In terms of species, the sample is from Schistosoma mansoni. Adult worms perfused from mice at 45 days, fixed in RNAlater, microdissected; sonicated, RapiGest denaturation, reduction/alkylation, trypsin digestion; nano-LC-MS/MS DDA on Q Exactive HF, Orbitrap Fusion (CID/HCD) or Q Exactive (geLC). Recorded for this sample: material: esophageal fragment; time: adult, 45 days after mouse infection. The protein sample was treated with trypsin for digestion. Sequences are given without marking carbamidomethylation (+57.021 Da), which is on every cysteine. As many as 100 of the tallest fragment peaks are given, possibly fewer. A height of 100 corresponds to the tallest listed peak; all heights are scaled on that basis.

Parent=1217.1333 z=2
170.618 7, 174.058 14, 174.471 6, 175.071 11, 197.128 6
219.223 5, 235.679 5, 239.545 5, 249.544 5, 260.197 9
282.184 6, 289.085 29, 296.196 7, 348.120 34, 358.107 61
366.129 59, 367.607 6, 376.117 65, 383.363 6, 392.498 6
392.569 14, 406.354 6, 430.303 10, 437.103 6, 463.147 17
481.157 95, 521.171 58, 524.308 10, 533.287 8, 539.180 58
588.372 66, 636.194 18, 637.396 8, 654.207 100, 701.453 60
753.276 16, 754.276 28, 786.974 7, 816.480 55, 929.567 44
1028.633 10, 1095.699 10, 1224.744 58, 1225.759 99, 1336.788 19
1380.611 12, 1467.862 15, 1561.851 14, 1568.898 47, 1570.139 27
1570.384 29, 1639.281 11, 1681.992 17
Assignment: (ac)-MDSYDVITNQPVVIDIGTGILK
Probability: 99%
Mods: acetylation on the N-terminus; Calculated monoisotopic mass: 2432.2509 Da; Mass error: +0.5 ppm; Intensity explained: 63%; Backbone bonds with an ion: 13 of 21; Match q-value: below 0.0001; Protein's organism: Schistosoma mansoni; Order not fixed by the main ion series: I7-V12, G17-T18, G19-I20, L21-K22
Peak labels: 654.207 [b(5)], 481.157 [internal DSYD], 588.372 [y(6)], 376.117 [b(3)], 358.107 [b(3)-H2O], 701.453 [y(7)], 366.129 [internal DSY], 521.171 [b(4)-H2O], 539.180 [b(4)], 816.480 [y(8)], 929.567 [y(9)], 348.120 [a(3)], 289.085 [b(2)], 636.194 [b(5)-H2O], 753.276 [b(6)], 174.058 [b(1)], 430.303 [y(4)], 524.308 [internal PVVID], 1028.633 [y(10)], 260.197 [y(2)], 637.396 [internal PVVIDI], 296.196 [internal PVV], 197.128 [internal PV]